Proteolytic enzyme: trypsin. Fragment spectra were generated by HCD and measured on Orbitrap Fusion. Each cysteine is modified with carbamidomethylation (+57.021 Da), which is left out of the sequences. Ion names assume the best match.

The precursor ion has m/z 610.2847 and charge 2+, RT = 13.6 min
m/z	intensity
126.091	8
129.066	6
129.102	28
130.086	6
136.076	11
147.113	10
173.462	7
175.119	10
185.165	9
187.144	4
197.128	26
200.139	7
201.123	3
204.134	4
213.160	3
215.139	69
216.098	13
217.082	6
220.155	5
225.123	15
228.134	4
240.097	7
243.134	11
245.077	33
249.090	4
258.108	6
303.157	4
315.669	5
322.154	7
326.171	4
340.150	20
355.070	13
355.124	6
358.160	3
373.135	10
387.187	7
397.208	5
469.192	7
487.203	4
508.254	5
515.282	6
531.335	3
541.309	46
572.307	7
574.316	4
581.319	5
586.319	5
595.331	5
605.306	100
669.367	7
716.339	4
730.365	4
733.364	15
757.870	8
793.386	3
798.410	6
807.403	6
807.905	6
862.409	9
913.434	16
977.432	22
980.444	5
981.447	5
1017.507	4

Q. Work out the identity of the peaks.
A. 175.12: y1 | 322.15: y2 | 508.25: y4 | 605.31: y5 | 303.16: y5²⁺ | 733.36: y6 | 862.41: y7 | 977.43: y8 | 243.13: b2 | 358.16: b3 | 487.20: b4 | 541.31: y5-CH4SO | 669.37: y6-CH4SO | 716.34: y6-NH3 | 798.41: y7-CH4SO | 913.43: y8-CH4SO | 225.12: b2-H2O | 340.15: b3-H2O | 469.19: b4-H2O | 981.45: b9-CH4SO | 215.14: a2 | 217.08: internal-DE-CO | 240.10: internal-EQ-H2O | 245.08: internal-DE | 258.11: internal-EQ | 355.12: internal-DEQ-H2O | 373.14: internal-DEQ

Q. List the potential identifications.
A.
* EIDEQPSVM(ox)R (0.99)

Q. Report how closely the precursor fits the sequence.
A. Theoretical m/z = 610.2848, thus error = -0.2 ppm.

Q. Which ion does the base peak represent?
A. The peak at m/z 605.306 is assigned to y5, which represents the last 5 residues (PSVMR), charge 1+.

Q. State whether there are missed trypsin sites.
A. No missed sites.